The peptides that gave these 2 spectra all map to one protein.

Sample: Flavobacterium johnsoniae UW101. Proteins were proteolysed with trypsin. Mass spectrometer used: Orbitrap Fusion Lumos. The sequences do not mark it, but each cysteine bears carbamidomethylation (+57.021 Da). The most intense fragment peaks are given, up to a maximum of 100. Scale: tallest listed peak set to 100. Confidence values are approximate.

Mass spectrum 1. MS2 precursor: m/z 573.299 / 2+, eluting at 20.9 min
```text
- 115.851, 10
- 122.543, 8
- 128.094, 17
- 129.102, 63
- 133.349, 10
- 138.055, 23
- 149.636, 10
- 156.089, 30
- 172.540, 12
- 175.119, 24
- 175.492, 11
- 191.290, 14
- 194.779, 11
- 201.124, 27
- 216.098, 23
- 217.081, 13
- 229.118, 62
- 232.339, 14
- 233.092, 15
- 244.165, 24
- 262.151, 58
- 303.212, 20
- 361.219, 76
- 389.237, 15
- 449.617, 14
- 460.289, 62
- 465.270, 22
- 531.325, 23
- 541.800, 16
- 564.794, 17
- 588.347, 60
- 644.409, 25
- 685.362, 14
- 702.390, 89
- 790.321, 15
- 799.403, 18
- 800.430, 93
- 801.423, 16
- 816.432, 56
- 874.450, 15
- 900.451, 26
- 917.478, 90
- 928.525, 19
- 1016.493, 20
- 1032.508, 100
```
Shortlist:
- IDTNNQVVSR 99%
Assigned peaks: 175.119 y1 | 262.151 y2 | 361.219 y3 | 460.289 y4 | 588.347 y5 | 702.390 y6 | 816.432 y7 | 917.478 y8 | 1032.508 y9 | 229.118 b2 | 685.362 y6-NH3 | 799.403 y7-NH3 | 900.451 y8-NH3 | 201.124 a2 | 216.098 TN internal | 217.081 DT internal

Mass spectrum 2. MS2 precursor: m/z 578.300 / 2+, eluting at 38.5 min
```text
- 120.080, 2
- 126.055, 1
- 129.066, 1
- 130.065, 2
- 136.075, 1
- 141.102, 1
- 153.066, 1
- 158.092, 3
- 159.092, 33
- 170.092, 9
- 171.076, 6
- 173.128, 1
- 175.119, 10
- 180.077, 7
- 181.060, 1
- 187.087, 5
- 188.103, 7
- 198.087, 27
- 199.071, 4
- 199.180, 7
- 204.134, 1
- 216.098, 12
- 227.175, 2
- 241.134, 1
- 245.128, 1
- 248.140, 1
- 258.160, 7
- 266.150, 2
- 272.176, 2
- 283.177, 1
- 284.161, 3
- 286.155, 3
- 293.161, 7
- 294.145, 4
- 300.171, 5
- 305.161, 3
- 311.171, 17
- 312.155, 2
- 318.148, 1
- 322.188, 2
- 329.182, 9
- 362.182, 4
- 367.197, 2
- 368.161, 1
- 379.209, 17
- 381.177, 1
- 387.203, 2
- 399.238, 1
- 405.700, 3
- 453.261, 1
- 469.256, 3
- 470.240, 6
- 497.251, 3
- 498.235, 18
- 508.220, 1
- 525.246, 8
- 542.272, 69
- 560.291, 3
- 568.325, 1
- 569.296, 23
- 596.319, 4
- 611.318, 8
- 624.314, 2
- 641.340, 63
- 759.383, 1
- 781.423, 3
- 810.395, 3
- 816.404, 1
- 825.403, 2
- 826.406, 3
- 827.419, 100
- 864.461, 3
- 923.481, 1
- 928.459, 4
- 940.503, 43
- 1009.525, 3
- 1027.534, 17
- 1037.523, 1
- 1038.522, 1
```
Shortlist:
- QSIWVYGFR 99%
Assigned peaks: 175.119 y1 | 322.188 y2 | 379.209 y3 | 542.272 y4 | 641.340 y5 | 827.419 y6 | 940.503 y7 | 1027.534 y8 | 216.098 b2 | 329.182 b3 | 158.092 y1-NH3 | 305.161 y2-NH3 | 362.182 y3-NH3 | 525.246 y4-NH3 | 624.314 y5-NH3 | 810.395 y6-NH3 | 405.700 y6-NH3(2+) | 923.481 y7-NH3 | 1009.525 y8-H2O | 198.087 b2-H2O | 199.071 b2-NH3 | 311.171 b3-H2O | 312.155 b3-NH3 | 497.251 b4-H2O | 498.235 b4-NH3 | 596.319 b5-H2O | 759.383 b6-H2O | 816.404 b7-H2O | 188.103 a2 | 569.296 p-H2O(2+) | 258.160 WV-CO internal | 272.176 IW-CO internal | 286.155 WV internal | 300.171 IW internal | 368.161 YGF internal | 387.203 SIW internal | 399.238 IWV internal | 120.080 imm F | 136.075 imm Y | 159.092 imm W
Apparently also in the isolation window: LIM[+15.9949]GLPFYGK, charge 2, m/z 577.82; its peaks: 204.134 y2 | 227.175 b2 | 367.197 y3 | 611.318 y5 | 781.423 y7 | 928.459 y8

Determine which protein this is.
Carbohydrate binding module family 6 protein (Fjoh_3324, A5FEN6).

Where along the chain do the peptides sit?
IDTNNQVVSR (126-135), QSIWVYGFR (208-216).

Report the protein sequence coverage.
Of 972 residues, they cover 19 (2%).